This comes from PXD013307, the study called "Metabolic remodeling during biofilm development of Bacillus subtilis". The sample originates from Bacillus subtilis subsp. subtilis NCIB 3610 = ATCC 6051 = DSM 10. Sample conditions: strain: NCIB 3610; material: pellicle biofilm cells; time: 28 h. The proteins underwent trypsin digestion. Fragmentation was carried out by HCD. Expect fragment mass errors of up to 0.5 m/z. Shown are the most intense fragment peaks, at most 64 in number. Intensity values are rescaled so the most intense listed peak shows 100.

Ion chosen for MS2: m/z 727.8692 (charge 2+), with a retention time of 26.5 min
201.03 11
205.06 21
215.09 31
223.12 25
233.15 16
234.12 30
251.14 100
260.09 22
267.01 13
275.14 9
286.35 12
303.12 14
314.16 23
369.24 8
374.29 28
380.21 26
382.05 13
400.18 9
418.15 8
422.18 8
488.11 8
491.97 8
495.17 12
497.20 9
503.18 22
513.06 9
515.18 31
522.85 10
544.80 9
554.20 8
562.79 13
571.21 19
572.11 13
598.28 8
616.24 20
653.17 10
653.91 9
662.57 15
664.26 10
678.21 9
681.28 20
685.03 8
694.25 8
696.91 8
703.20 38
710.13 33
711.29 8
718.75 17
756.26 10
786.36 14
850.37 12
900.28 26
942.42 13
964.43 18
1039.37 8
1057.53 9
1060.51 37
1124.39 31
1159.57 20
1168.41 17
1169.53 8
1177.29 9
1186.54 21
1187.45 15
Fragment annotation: 260.09 = y2, 418.15 = y4, 515.18 = y5, 616.24 = y6, 251.14 = b2, 380.21 = b3, 495.17 = b4, 681.28 = b5, 1124.39 = b10, 562.79 = b10 2+, 314.16 = y3-NH3, 400.18 = y4-H2O, 497.20 = y5-H2O, 942.42 = y9-H2O, 223.12 = a2, 653.17 = a5, 598.28 = y6-H2O or b11 2+, 718.75 = parent-H2O 2+
Interpretation: LHEDWGTTPSAIK
Confidence: 99%
Modifications: none | Monoisotopic mass: 1453.7201 Da | Share of listed intensity explained: 36% | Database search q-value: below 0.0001 | Protein: Urease subunit alpha (ureC, P77837) | Protein positions: 221-233 | Organism: Bacillus subtilis | Order not fixed by the main ion series: L1-H2, G6-T7, I12-K13